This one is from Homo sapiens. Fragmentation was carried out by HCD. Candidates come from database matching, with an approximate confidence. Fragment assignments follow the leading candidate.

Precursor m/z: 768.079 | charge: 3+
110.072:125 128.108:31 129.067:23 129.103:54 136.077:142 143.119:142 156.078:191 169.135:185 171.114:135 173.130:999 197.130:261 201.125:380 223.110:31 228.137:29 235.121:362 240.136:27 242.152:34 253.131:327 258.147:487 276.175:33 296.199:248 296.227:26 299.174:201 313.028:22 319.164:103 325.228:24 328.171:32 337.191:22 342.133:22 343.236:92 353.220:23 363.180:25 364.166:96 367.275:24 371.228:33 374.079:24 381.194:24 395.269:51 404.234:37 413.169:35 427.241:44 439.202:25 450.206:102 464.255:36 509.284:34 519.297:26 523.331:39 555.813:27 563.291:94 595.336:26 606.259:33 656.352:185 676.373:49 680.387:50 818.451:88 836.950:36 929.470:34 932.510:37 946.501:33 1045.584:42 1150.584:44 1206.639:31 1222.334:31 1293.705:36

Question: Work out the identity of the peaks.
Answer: y1 +H (156.078), y2 +P (253.131), y3 +Q (381.194), y4 +K (509.284), y5 +F (656.352), y7 +YI (932.510), y9 +SM (1150.584), y14^2 (836.950), b2 +SL (201.125), b3 +G (258.147), b4 +L (371.228), y2-H2O (235.121), y3-H2O (363.180), y3-NH3 (364.166), b3-H2O (240.136), b4-H2O (353.220), a2 (173.130), a4 (343.236), internal-LG-CO (143.119), internal-PV-CO (169.135), internal-LG (171.114), internal-PV (197.130), internal-VQ (228.137), internal-LQ (242.152), internal-FK (276.175), internal-PVV (296.199), internal-GLQ (299.174), internal-MPV (328.171), internal-PVVV (395.269), internal-FKQ (404.234), internal-MPVV (427.241), internal-PVVVQ (523.331), immonium H (110.072), immonium Y (136.077)

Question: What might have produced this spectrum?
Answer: SLGLQMPVVVQSMYIFKQPH (99%)

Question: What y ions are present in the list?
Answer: y1, y2, y3, y4, y5, y7, y9 and y14.

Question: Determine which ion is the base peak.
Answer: That peak, m/z 173.130, is a2: the first 2 residues (SL), charge 1+, minus CO.